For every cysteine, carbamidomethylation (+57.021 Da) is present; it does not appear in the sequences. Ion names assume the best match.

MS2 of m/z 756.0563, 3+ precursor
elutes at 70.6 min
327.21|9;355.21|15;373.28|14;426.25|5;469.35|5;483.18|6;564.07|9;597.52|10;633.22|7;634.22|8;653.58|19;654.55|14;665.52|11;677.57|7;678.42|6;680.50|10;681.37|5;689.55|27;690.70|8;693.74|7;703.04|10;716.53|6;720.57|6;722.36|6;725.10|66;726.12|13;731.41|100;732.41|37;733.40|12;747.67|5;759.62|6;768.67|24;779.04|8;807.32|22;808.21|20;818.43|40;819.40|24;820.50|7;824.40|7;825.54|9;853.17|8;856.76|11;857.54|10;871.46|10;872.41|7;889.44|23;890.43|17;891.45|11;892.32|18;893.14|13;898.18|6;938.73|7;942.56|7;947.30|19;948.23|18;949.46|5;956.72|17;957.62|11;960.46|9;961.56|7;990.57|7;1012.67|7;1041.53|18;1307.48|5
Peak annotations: y3 (373.28), y6 (720.57), y11++ (597.52), y15++ (768.67), b7 (731.41), b10 (960.46), b19++ (947.30), y3-H2O (355.21), y4-NH3 (469.35), b10-H2O (942.56), b7 M+1 (732.41)
Assignment: GWGPFVSAASLGMDAVHPIPTR
ID confidence: medium, 75%

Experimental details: Organism of origin: Cutibacterium granulosum DSM 20700. Digested with trypsin. Mass spectrometer: Orbitrap Fusion Lumos. Fragmentation method: CID. MS2 resolution: low (0.5 m/z tolerance).